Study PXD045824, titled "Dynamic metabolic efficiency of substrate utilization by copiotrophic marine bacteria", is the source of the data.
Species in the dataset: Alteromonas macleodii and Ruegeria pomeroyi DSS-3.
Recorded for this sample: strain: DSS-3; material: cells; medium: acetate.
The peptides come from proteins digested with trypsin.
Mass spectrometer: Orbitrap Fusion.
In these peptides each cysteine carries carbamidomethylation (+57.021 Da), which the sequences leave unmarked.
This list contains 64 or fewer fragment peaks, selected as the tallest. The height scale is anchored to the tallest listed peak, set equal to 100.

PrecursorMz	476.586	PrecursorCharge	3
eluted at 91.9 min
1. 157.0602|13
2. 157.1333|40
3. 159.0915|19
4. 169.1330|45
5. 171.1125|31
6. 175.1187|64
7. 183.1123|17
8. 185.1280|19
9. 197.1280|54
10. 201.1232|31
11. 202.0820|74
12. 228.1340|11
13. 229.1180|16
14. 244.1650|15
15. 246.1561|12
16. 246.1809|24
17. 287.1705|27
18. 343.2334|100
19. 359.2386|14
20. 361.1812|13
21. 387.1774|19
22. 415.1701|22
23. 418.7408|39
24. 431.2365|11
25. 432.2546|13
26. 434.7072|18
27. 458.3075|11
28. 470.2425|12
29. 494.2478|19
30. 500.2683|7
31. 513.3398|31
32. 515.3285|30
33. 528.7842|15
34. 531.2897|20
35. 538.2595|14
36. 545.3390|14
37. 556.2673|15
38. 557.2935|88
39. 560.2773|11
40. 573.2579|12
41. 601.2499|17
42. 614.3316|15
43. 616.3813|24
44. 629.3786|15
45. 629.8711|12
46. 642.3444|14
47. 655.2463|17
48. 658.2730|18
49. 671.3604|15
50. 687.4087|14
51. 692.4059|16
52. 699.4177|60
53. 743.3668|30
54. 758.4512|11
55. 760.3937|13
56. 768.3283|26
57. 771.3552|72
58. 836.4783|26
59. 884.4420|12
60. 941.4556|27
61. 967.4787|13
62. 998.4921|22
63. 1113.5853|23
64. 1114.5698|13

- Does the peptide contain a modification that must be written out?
  Negative.

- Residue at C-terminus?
  Lysine (K)

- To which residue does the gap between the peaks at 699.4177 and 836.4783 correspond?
  Delta = 137.0606; match: histidine (H) (residue mass 137.0589).

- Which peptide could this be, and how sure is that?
  SGGLGGYHWGLPVK (prob. 99%)

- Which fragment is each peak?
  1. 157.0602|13 [?]
2. 157.1333|40 [?]
3. 159.0915|19 [immonium W]
4. 169.1330|45 [?]
5. 171.1125|31 [?]
6. 175.1187|64 [?]
7. 183.1123|17 [?]
8. 185.1280|19 [?]
9. 197.1280|54 [?]
10. 201.1232|31 [?]
11. 202.0820|74 [b_3]
12. 228.1340|11 [int. GGL]
13. 229.1180|16 [?]
14. 244.1650|15 [?]
15. 246.1561|12 [?]
16. 246.1809|24 [y_2]
17. 287.1705|27 [?]
18. 343.2334|100 [y_3]
19. 359.2386|14 [?]
20. 361.1812|13 [?]
21. 387.1774|19 [?]
22. 415.1701|22 [int. GGYH]
23. 418.7408|39 [y_7²⁺]
24. 431.2365|11 [?]
25. 432.2546|13 [?]
26. 434.7072|18 [?]
27. 458.3075|11 [?]
28. 470.2425|12 [?]
29. 494.2478|19 [int. HWGL]
30. 500.2683|7 [y_8²⁺]
31. 513.3398|31 [y_5]
32. 515.3285|30 [?]
33. 528.7842|15 [y_9²⁺]
34. 531.2897|20 [?]
35. 538.2595|14 [?]
36. 545.3390|14 [?]
37. 556.2673|15 [?]
38. 557.2935|88 [y_10²⁺]
39. 560.2773|11 [?]
40. 573.2579|12 [?]
41. 601.2499|17 [?]
42. 614.3316|15 [?]
43. 616.3813|24 [?]
44. 629.3786|15 [?]
45. 629.8711|12 [?]
46. 642.3444|14 [y_12²⁺]
47. 655.2463|17 [?]
48. 658.2730|18 [?]
49. 671.3604|15 [?]
50. 687.4087|14 [?]
51. 692.4059|16 [?]
52. 699.4177|60 [y_6]
53. 743.3668|30 [?]
54. 758.4512|11 [?]
55. 760.3937|13 [?]
56. 768.3283|26 [?]
57. 771.3552|72 [?]
58. 836.4783|26 [y_7]
59. 884.4420|12 [?]
60. 941.4556|27 [?]
61. 967.4787|13 [?]
62. 998.4921|22 [?]
63. 1113.5853|23 [y_10]
64. 1114.5698|13 [?]